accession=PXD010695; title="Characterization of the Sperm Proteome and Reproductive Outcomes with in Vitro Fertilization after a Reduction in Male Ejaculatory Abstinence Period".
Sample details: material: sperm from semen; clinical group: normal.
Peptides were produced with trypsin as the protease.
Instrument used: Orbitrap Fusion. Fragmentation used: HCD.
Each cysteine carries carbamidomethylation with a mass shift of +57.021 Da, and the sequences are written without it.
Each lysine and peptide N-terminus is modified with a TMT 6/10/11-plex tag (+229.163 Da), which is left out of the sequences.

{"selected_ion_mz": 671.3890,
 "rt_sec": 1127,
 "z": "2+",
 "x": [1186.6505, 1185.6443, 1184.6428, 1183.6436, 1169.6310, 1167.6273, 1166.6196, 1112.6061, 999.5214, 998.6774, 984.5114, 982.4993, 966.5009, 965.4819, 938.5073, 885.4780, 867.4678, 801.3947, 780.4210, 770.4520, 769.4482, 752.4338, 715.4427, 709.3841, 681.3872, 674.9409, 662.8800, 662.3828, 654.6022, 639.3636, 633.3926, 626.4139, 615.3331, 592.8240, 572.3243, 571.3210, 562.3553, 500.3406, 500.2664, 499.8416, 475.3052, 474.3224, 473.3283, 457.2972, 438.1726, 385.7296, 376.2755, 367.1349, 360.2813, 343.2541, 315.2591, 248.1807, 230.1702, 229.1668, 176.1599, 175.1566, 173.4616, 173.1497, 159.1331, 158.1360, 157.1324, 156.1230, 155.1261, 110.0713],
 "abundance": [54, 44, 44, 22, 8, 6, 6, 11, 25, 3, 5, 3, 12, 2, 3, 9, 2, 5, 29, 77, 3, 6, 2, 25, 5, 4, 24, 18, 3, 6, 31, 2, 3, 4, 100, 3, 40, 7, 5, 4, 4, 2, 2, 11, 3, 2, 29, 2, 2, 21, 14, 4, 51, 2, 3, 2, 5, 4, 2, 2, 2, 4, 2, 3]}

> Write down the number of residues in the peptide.
A total of 7 residues.

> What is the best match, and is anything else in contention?
INN[Deamidated]HAWK
Confidence: 99%

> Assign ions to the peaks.
572.32 [b3], 770.45 [y4], 230.17 [cleaved tag], 562.36 [y2], 633.39 [y3], 780.42 [b5], 376.28 [y1], 709.38 [b4], 999.52 [y6], 662.88 [parent-NH3++], 343.25 [b1], 662.38 [parent-H2O++], 315.26 [a1], 966.50 [b6], 457.30 [b2], 885.48 [y5], 681.39 [a4], 500.27 [y6++], 938.51 [a6], 110.07 [H immonium], 982.50 [y6-NH3], 438.17 [NN[Deamidated]HA internal], 367.13 [NN[Deamidated]H internal], 385.73 [y4++]